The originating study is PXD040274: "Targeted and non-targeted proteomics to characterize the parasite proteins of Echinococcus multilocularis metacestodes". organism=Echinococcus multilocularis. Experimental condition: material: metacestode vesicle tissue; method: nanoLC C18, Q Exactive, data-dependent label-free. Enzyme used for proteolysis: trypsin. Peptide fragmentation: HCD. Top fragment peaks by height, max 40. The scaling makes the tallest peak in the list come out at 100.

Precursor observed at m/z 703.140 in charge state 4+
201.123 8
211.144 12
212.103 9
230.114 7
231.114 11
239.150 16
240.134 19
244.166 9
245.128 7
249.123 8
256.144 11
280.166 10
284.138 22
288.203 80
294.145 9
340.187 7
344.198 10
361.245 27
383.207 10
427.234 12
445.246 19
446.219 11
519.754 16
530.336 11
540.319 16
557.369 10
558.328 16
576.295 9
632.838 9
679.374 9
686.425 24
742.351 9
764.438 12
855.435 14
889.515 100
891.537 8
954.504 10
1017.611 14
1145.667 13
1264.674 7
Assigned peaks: y2+ (288.203), y5+ (679.374), y7+ (889.515), y8+ (1017.611), y9+ (1145.667), y12++ (764.438), b2+ (230.114), b2-H2O+ (212.103), b9-H2O++ (446.219), b10-H2O++ (519.754), b11-H2O++ (576.295), b12-H2O+ (1264.674), b12-H2O++ (632.838), internal TV (201.123), internal IP (211.144), internal PW-CO (256.144), internal PW (284.138), internal PWV (383.207)
Sequences that fit:
  QTVVGEGTHFIIPWVQKPIIYDIR - highly likely, 90%
Modifications: none; Chemical formula: C133H205N33O34; Monoisotopic mass: 2808.5327 Da; Backbone bonds with an ion: 7 of 23; Source protein: Prohibitin (EmuJ_000738700, A0A068Y4X6); Residues: 50-73; Taxon: Echinococcus multilocularis; Precursor neutral mass: 2808.531 Da; Residues whose order the peaks leave open: Q1-T2, V3-I12, P13-V15, P18-I19, I20-D22, I23-R24